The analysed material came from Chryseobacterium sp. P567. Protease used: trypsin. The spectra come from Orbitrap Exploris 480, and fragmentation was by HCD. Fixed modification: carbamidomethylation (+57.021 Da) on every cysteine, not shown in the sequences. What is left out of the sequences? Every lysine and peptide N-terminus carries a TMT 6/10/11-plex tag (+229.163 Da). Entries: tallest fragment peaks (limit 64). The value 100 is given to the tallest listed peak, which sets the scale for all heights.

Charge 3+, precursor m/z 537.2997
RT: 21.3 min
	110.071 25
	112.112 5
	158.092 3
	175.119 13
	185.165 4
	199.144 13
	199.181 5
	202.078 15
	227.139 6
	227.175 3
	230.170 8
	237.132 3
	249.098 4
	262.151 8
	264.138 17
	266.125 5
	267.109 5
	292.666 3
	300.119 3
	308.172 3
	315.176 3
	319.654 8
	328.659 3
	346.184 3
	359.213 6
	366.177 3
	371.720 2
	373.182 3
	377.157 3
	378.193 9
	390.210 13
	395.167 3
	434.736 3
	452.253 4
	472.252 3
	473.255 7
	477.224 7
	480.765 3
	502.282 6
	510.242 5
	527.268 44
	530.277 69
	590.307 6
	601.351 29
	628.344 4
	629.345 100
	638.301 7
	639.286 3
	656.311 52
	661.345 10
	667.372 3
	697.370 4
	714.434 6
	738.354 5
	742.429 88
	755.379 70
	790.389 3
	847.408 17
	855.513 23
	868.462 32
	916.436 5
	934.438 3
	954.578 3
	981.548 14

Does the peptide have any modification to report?
None to report.

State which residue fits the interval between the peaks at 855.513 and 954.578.
Difference 99.065, in line with valine (V) (residue mass 99.068).

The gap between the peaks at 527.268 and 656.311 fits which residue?
The gap amounts to 129.043; the matching residue is glutamate (E) at residue mass 129.043.

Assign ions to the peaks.
  175.119 y1 +R
  262.151 y2 +S
  390.210 y3 +Q
  527.268 y4 +H
  264.138 y4++
  656.311 y5 +E
  328.659 y5++
  755.379 y6 +V
  378.193 y6++
  868.462 y7 +I
  434.736 y7++
  981.548 y8 +L
  359.213 b1 +E
  473.255 b2 +N
  530.277 b3 +G
  629.345 b4 +V
  742.429 b5 +L
  855.513 b6 +I
  954.578 b7 +V
  158.092 y1-NH3
  373.182 y3-NH3
  510.242 y4-NH3
  638.301 y5-H2O
  639.286 y5-NH3
  319.654 y5-H2O++
  738.354 y6-NH3
  502.282 a3
  601.351 a4
  714.434 a5
  199.181 internal LI-CO
  227.175 internal LI
  249.098 internal EH-H2O
  266.125 internal HQ
  267.109 internal EH
  366.177 internal VEH
  377.157 internal EHQ-H2O
  395.167 internal EHQ
  110.071 imm. H
  230.170 intact tag

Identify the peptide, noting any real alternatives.
  ENGVLIVEHQSR, secure, 99%

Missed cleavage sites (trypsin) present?
The peptide contains none.